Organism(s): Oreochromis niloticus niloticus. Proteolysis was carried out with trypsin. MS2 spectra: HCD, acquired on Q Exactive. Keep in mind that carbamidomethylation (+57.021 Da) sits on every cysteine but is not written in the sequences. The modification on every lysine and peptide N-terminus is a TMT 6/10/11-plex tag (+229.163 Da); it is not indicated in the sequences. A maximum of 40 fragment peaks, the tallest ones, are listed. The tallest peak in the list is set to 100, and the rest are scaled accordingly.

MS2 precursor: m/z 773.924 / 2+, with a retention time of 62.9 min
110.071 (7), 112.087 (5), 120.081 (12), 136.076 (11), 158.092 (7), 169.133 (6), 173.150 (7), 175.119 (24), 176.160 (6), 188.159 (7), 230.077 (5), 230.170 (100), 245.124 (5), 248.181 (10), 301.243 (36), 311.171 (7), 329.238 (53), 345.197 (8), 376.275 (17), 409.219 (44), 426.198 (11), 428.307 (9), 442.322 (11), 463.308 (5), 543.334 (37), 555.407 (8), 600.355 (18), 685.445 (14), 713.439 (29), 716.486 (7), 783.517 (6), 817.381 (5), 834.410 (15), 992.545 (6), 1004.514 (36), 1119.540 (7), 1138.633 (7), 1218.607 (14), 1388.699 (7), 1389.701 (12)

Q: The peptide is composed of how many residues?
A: 12 amino acid residues.

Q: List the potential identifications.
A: VVDGLPVNDFSR (very strong, 99%)

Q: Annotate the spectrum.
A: 175.119 is y_1 | 409.219 is y_3 | 834.410 is y_7 | 1004.514 is y_9 | 1119.540 is y_10 | 1218.607 is y_11 | 329.238 is b_1 | 428.307 is b_2 | 543.334 is b_3 | 600.355 is b_4 | 713.439 is b_5 | 1138.633 is b_9 | 158.092 is y_1-NH3 | 245.124 is y_2-NH3 | 817.381 is y_7-NH3 | 301.243 is a_1 | 685.445 is a_5 | 230.077 is internal-ND | 311.171 is internal-PVN | 426.198 is internal-PVND | 112.087 is imm. R-NH3 | 120.081 is imm. F | 230.170 is intact tag